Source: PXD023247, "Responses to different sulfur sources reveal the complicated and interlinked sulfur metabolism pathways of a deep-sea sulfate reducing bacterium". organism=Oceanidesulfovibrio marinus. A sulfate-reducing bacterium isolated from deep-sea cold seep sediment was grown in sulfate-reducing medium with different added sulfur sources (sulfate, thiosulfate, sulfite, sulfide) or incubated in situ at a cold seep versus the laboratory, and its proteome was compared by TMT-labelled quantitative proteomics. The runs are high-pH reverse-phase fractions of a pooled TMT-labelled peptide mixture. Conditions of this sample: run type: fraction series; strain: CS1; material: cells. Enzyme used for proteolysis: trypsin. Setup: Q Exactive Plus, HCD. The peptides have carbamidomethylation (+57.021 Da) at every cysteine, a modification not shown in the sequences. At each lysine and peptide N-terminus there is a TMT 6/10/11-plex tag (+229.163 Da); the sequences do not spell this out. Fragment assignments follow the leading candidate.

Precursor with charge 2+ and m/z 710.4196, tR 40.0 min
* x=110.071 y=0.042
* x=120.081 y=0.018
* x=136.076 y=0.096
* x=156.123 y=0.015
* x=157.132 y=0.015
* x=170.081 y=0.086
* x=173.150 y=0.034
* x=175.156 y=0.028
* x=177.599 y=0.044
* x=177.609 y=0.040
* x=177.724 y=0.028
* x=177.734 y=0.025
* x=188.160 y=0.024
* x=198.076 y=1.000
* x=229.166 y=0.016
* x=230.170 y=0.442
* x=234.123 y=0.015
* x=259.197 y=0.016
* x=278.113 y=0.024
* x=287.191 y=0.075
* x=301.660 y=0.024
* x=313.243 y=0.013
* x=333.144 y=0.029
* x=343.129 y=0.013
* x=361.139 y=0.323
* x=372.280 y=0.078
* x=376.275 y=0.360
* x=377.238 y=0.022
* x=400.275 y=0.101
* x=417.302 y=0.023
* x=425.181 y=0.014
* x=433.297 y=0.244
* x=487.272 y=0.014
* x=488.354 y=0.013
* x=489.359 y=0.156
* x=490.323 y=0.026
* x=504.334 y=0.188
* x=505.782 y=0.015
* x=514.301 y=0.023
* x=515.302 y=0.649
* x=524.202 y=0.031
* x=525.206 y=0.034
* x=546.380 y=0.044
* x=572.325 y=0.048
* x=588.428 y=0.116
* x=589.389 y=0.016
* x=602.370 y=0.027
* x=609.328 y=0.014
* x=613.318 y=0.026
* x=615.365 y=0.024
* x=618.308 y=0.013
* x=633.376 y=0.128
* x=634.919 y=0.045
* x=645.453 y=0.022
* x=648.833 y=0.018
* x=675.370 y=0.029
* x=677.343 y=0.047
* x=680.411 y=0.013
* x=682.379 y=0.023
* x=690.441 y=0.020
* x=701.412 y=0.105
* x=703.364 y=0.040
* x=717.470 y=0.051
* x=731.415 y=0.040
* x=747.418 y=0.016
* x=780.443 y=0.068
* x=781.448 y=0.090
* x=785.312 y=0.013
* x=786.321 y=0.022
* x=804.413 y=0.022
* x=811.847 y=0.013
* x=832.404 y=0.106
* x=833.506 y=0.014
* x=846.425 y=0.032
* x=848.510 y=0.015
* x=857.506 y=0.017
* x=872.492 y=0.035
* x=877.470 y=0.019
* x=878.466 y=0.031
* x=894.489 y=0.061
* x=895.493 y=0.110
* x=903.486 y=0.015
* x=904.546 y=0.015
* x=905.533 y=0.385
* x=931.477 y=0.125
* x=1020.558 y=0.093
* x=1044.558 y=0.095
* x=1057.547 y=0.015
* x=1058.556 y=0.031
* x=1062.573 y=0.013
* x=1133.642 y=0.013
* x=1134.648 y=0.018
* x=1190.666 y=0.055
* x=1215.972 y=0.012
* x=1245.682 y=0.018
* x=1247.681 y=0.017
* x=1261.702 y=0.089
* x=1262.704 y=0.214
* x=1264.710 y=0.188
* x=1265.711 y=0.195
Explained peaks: intact tag (230.170) | a1+ (259.197) | b1+ (287.191) | a2+ (372.280) | y1+ (376.275) | b2+ (400.275) | y2+ (489.359) | b3+ (515.302) | b4+ (572.325) | y3+ (588.428) | a5+ (675.370) | precursor-H2O++ (701.412) | b5+ (703.364) | y4+ (717.470) | a6+ (804.413) | b6+ (832.404) | y5+ (848.510) | a7+ (903.486) | y6+ (905.533) | b7+ (931.477) | y7+ (1020.558) | b8+ (1044.558) | y8+ (1133.642) | y8+ iso1 (1134.648)
Match: GIDGMEVLK
Conf.: very high, 99%
Error: +2.6 ppm | Explained intensity: 41% | Bond coverage: 8 of 8 | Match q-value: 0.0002 | Measured neutral mass: 1418.825 Da
Probably co-isolated: LALETDHSEAGMVLGK, 3+, precursor 710.40. Ions: y2+ (433.297) | y3+ (546.380) | y4+ (645.453) | y6+ (833.506) | b6+ (872.492) | y7+ (904.546)